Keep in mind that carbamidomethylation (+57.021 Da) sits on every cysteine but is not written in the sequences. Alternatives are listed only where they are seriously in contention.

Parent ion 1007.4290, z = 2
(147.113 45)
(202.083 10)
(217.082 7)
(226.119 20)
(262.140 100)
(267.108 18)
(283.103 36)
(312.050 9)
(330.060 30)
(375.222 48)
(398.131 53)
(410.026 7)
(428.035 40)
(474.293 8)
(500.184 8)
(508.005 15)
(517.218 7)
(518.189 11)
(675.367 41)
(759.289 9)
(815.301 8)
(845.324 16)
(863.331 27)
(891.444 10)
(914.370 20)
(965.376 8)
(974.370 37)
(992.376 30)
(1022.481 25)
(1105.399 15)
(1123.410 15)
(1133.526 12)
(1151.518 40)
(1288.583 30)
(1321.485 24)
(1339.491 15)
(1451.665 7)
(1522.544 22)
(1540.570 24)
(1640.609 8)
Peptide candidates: {"EGNDFYHEMTDSNVIDK": "toss-up", "EGNDFYHEMTDSNVLDK": "toss-up"}
The I/L forms fit the peaks equally well.
Matched peaks (first sequence): y(1) at 147.113, internal SN at 202.083, internal TD at 217.082, y(2) at 262.140, internal HE at 267.108, b(3)-H2O at 283.103, y(3) at 375.222, b(4)-H2O at 398.131, y(4) at 474.293, y(6) at 675.367, b(7)-H2O at 845.324, b(7) at 863.331, y(8) at 891.444, b(8)-H2O at 974.370, b(8) at 992.376, y(9) at 1022.481, b(9)-H2O at 1105.399, b(9) at 1123.410, y(10)-H2O at 1133.526, y(10) at 1151.518, y(11) at 1288.583, b(11)-H2O at 1321.485, b(11) at 1339.491, y(12) at 1451.665, b(13)-H2O at 1522.544, b(13) at 1540.570

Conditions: The digestion used trypsin.